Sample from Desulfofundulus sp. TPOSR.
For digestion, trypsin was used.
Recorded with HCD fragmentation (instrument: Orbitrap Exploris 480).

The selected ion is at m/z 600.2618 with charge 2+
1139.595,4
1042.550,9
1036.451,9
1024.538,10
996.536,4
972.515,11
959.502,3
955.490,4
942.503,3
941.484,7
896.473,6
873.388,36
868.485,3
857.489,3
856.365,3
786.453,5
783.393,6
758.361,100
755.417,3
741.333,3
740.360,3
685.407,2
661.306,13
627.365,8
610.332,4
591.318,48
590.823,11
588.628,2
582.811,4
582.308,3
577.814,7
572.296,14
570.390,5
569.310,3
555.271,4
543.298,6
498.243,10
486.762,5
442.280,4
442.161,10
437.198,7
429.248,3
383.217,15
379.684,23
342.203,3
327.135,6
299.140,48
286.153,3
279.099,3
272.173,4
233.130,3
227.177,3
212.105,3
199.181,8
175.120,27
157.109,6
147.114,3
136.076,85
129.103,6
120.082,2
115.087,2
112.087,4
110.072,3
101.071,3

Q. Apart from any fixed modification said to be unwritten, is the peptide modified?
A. Modifications to report: none.

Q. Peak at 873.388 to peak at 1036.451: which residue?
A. The two peaks differ by 163.063; this matches tyrosine (Y), residue mass 163.063.

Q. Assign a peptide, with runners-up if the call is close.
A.
- YYDPYDAHR: 99%

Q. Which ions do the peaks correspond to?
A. y1 175.120 | y3 383.217 | y4 498.243 | y5 661.306 | y6 758.361 | y6^2 379.684 | y7 873.388 | y7^2 437.198 | y8 1036.451 | b2 327.135 | b3 442.161 | y1-H2O 157.109 | y6-NH3 741.333 | y7-NH3 856.365 | a2 299.140 | int. YD 279.099 | imm H 110.072 | imm R-NH3 112.087 | imm Y 136.076